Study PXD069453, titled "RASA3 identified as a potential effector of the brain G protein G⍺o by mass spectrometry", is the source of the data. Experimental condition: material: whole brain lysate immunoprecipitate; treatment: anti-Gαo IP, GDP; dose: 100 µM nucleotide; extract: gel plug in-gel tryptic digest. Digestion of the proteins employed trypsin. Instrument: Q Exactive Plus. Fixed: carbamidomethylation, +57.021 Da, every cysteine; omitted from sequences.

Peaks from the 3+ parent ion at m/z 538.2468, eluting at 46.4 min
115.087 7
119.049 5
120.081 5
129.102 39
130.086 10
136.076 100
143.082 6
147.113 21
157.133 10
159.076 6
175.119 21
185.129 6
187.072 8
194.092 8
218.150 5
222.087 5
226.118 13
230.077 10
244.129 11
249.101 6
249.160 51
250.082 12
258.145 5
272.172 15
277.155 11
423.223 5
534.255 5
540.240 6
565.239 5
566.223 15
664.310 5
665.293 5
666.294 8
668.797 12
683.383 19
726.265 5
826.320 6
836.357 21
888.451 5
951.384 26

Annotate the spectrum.
175.119 (y1) | 565.239 (y4) | 664.310 (y5) | 836.357 (y7) | 951.384 (y8) | 540.240 (y9 2+) | 668.797 (y12 2+) | 277.155 (b2) | 534.255 (b5) | 249.160 (a2) | 115.087 (AA-CO internal) | 143.082 (AA internal) | 157.133 (LA-CO internal) | 159.076 (AD-CO internal) | 185.129 (LA internal) | 187.072 (AD internal) | 244.129 (DK internal) | 136.076 (immonium Y)

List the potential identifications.
YLAADKDGN[Deamidated]VTCER, 85%; else other, 15%

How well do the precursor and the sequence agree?
The expected m/z is 538.2472, making the error -0.8 ppm.

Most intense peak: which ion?
m/z 136.076 is assigned as immonium Y, that is, the immonium ion of tyrosine.

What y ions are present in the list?
y1, y4, y5, y7, y8, y9 and y12.